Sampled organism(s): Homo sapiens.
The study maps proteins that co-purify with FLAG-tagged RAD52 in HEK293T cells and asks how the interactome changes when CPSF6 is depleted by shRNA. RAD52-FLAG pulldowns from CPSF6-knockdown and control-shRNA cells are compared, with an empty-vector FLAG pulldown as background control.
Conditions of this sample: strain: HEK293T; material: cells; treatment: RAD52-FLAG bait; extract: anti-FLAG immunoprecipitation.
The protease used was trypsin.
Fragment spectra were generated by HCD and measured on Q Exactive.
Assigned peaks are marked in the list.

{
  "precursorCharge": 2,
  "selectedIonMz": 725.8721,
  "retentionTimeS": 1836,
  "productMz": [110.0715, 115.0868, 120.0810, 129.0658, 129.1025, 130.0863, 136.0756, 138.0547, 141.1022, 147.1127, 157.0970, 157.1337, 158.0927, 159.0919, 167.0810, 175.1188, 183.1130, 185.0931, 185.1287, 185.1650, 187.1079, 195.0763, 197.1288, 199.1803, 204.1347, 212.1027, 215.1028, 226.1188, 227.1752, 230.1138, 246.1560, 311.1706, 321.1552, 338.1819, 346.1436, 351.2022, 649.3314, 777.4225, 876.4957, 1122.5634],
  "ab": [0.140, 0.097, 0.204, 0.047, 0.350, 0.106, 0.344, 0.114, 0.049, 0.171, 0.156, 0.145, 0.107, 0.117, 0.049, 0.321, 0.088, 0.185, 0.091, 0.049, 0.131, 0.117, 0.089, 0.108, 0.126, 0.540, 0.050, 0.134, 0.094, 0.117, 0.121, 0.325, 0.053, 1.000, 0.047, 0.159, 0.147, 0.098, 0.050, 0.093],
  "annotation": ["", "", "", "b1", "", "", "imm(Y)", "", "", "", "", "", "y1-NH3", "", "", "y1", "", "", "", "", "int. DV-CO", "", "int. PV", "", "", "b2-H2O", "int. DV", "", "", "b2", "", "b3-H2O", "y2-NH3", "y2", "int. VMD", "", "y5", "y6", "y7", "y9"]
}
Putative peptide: [Carbamidomethyl]-ATVMDVKPVDYR
ID confidence: strong, 85%
Modified residues: carbamidomethylation on the N-terminus
Formula: C63H103N17O20S
Precursor mass error: +0.7 ppm
Intensity explained: 55%
Species: Homo sapiens
Neutral mass: 1449.730 Da
Residues the ladder does not order: M4-D5, P8-D10